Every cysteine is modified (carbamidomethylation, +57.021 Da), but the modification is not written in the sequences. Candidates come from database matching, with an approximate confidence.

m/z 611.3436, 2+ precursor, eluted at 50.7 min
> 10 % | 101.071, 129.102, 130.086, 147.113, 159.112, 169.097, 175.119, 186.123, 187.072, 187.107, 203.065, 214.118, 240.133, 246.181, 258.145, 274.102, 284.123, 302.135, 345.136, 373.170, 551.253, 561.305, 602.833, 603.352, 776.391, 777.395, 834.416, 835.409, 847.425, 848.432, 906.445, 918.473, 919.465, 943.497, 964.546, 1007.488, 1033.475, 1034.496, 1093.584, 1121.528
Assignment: KETFLSQLQK 0.90
Theoretical neutral mass: 1220.6765 Da | Intensity explained: 21% | Neutral mass: 1220.673 Da
Fragment matches: 101.07 = immonium Q, 129.10 = y1-H2O, 130.09 = y1-NH3, 147.11 = y1, 240.13 = b2-H2O, 258.15 = b2, 602.83 = precursor-NH3++, 603.35 = y5, 964.55 = y8, 1093.58 = y9
Probable co-eluting peptide: VSDAASQWEVK [z=2] - 187.11 = b2, 246.18 = y2, 302.14 = b3, 373.17 = b4, 561.31 = y4, 776.39 = y6, 918.47 = y8

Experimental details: The proteins were cleaved with trypsin. For these measurements the instrument was Orbitrap Exploris 480 and fragmentation was done by HCD.